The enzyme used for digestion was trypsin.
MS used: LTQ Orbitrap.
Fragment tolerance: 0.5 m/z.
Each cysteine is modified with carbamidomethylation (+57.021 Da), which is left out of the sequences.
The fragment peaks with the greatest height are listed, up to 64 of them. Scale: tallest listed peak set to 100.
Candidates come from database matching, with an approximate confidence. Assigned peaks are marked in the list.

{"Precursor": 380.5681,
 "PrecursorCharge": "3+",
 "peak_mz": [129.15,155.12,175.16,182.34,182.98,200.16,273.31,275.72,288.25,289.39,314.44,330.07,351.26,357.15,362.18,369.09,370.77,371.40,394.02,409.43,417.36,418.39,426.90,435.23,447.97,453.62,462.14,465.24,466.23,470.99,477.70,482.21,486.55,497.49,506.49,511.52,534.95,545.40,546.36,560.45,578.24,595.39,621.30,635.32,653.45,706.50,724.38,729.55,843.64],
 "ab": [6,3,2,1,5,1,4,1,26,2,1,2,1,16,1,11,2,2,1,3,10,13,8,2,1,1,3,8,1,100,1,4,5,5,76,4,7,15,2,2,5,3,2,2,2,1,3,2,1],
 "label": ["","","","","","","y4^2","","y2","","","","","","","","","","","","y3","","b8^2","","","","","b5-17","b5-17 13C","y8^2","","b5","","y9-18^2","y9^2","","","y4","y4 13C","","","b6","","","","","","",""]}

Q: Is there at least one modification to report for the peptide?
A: Modifications to report: none.

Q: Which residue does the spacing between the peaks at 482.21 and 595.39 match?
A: A gap of 113.18 fits leucine or isoleucine (L/I), residue mass 113.08.

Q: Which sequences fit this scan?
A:
  KAPNAIKEIR (firm, 99%)

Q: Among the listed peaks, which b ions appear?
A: b5, b6 and b8.

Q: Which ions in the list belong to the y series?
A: y2, y3, y4, y8 and y9.

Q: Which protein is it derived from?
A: Os06g0319700 protein (Os06g0319700, A0A0P0WWE5), residues 37 to 46 (shared; other genes: 2).

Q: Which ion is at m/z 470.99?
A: m/z 470.99 is assigned as y8^2, that is, the last 8 residues (PNAIKEIR), charge 2+.